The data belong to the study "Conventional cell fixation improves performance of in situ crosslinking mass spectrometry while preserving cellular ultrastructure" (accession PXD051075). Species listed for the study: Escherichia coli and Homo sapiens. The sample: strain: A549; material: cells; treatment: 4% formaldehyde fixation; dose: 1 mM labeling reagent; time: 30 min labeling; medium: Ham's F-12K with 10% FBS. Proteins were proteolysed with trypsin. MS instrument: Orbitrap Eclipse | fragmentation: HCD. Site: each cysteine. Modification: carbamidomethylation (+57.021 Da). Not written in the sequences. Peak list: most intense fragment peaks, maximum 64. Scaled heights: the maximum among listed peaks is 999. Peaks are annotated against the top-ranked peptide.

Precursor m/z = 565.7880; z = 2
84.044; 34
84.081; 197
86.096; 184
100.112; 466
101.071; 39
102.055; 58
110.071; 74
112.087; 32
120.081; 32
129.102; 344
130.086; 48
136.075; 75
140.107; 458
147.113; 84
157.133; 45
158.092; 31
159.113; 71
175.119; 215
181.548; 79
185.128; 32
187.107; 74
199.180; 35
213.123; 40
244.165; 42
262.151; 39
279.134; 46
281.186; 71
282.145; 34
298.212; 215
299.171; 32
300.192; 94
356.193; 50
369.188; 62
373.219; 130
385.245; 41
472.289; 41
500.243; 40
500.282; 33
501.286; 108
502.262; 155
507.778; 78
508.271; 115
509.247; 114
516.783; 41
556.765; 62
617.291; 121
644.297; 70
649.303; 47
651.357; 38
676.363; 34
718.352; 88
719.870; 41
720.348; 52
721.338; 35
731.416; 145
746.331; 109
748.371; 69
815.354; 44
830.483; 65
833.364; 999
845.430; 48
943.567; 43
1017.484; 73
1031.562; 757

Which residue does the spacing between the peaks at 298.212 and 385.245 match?
Gap of 87.033 observed, consistent with residue mass 87.032 for serine (S).

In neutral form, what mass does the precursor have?
By the relation M = (m/z − 1.00728) × 2, M is 1129.561 Da.

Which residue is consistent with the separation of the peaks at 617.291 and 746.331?
The distance between the peaks is 129.040, which fits the residue mass of glutamate (E), 129.043.

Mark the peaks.
175.119 = y1 +R, 373.219 = y3 +PT, 502.262 = y4 +E, 617.291 = y5 +D, 746.331 = y6 +E, 833.364 = y7 +S, 1017.484 = y8 +K(prop), 509.247 = y8(2+), 298.212 = b2 +LK(prop), 385.245 = b3 +S, 158.092 = y1-NH3, 356.193 = y3-NH3, 815.354 = y7-H2O, 500.243 = y8-H2O(2+), 281.186 = b2-NH3, 84.044 = E-H2O immonium, 86.096 = L/I immonium, 102.055 = E immonium, 112.087 = R-NH3 immonium

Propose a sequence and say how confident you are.
LK(prop)SEDEPTR
Confidence in the match: probable

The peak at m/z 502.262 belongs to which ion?
m/z: 502.262 | Ion: y4 | Description: the last 4 residues (EPTR), charge 1+

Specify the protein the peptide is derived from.
Transportin-1 (TNPO1, Q92973, Homo sapiens), residues 65 to 73 (other genes whose proteins hold it: 1).